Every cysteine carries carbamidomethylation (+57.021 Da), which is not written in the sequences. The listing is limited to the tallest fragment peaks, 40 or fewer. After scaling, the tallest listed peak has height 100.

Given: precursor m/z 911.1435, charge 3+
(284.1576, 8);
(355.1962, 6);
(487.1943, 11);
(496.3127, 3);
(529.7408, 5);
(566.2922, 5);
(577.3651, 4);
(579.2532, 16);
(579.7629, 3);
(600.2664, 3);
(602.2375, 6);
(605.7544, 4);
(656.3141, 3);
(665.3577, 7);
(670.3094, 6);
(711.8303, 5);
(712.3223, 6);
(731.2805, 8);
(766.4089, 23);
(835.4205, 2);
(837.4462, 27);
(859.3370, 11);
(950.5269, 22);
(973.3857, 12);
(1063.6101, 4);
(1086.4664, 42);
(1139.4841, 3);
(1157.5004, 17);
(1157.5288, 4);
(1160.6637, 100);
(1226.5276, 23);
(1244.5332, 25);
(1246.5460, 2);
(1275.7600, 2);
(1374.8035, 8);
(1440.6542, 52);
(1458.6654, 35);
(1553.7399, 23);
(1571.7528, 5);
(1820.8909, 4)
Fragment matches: 566.2922 y4 | 665.3577 y5 +V | 766.4089 y6 +T | 837.4462 y7 +A | 950.5269 y8 +I | 1063.6101 y9 +L | 1160.6637 y10 +P | 1374.8035 y12 +TL | 602.2375 b6 | 731.2805 b7 +E | 859.3370 b8 +Q | 973.3857 b9 +N | 1086.4664 b10 +L | 1157.5004 b11 +A | 1244.5332 b12 +S | 1458.6654 b14 +IT | 1571.7528 b15 +L | 1139.4841 b11-H2O | 1226.5276 b12-H2O | 1440.6542 b14-H2O | 1553.7399 b15-H2O | 496.3127 int PLIAT
Interpretation: MPGGCVEQNLASITLPLIATVYLDR
ID confidence: probable
Alternative assignments: PMGGCVEQNLASITLPLIATVYLDR, outside chance
Modified residues: only the fixed ones
Precursor error: +0.1 ppm
Matched intensity: 83%

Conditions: Proteolytic enzyme: trypsin. MS instrument: timsTOF Pro.